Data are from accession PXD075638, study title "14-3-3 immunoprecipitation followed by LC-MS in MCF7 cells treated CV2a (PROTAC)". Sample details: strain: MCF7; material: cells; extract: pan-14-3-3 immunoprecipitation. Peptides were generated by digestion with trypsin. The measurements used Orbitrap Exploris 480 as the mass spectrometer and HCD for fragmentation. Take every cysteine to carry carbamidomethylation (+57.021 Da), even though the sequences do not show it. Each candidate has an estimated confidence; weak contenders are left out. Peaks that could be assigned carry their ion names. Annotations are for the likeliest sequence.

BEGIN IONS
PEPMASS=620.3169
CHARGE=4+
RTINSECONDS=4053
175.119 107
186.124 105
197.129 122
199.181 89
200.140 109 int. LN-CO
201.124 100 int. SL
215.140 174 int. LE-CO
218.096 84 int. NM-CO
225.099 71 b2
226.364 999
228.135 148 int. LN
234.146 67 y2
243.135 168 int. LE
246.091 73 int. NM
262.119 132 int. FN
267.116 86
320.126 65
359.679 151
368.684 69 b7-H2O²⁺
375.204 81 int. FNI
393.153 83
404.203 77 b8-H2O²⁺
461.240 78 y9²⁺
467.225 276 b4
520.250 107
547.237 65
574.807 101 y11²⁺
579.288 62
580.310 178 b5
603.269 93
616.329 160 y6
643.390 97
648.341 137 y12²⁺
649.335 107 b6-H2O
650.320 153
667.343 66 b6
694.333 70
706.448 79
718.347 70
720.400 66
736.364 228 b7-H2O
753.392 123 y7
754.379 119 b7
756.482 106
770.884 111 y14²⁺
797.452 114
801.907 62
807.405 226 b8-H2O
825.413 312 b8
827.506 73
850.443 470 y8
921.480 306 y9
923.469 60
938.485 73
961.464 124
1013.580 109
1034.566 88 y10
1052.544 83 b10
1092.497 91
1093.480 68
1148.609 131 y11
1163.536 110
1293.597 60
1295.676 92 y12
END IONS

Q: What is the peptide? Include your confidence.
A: HSLEISSALNMFNIAPHGPDISK
Confidence: 0.99

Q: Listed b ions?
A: b2, b4, b5, b6, b7, b8 and b10.

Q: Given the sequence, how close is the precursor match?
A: The error is +0.5 ppm, given a calculated m/z of 620.3166.

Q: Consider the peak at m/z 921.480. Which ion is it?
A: The ion y9 gives the peak at m/z 921.480; it corresponds to the last 9 residues (APHGPDISK), charge 1+.